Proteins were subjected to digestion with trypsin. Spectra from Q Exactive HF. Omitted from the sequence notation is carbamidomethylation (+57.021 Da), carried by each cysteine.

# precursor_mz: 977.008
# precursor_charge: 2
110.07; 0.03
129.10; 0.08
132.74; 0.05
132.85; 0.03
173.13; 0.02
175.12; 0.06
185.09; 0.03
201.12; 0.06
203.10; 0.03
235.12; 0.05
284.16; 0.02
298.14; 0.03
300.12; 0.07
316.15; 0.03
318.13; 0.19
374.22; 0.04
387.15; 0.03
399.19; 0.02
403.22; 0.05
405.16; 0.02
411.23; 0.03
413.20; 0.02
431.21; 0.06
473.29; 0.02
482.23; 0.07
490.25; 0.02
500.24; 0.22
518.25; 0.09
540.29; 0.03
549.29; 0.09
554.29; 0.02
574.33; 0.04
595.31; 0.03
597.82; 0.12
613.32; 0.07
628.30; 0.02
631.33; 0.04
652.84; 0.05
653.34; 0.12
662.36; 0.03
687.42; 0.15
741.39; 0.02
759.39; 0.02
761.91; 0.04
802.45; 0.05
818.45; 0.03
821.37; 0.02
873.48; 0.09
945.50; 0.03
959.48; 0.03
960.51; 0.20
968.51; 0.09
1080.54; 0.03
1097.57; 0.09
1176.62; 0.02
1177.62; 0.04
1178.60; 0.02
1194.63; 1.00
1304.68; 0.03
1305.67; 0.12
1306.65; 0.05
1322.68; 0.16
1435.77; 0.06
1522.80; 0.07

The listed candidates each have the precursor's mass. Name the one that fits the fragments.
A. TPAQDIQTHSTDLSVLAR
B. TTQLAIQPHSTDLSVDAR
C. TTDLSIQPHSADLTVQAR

Option: C; peptide: TTDLSIQPHSADLTVQAR. How many b and y ions match? 1 for A, 3 for B and 24 for C.

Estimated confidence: very strong
Assignments:
175.12 → y1+
374.22 → y3+
473.29 → y4+
574.33 → y5+
687.42 → y6+
802.45 → y7+
873.48 → y8+
960.51 → y9+
1097.57 → y10+
549.29 → y10++
1194.63 → y11+
597.82 → y11++
1322.68 → y12+
1435.77 → y13+
1522.80 → y14+
761.91 → y14++
818.45 → y15++
203.10 → b2+
318.13 → b3+
431.21 → b4+
518.25 → b5+
631.33 → b6+
759.39 → b7+
1080.54 → b10+
540.29 → y10-H2O++
1176.62 → y11-H2O+
1304.68 → y12-H2O+
1305.67 → y12-NH3+
652.84 → y12-H2O++
653.34 → y12-NH3++
185.09 → b2-H2O+
300.12 → b3-H2O+
413.20 → b4-H2O+
500.24 → b5-H2O+
613.32 → b6-H2O+
741.39 → b7-H2O+
403.22 → a4+
490.25 → a5+
173.13 → LS-CO internal
201.12 → LS internal
235.12 → PH internal
298.14 → DLS-H2O internal
316.15 → DLS internal
110.07 → immonium H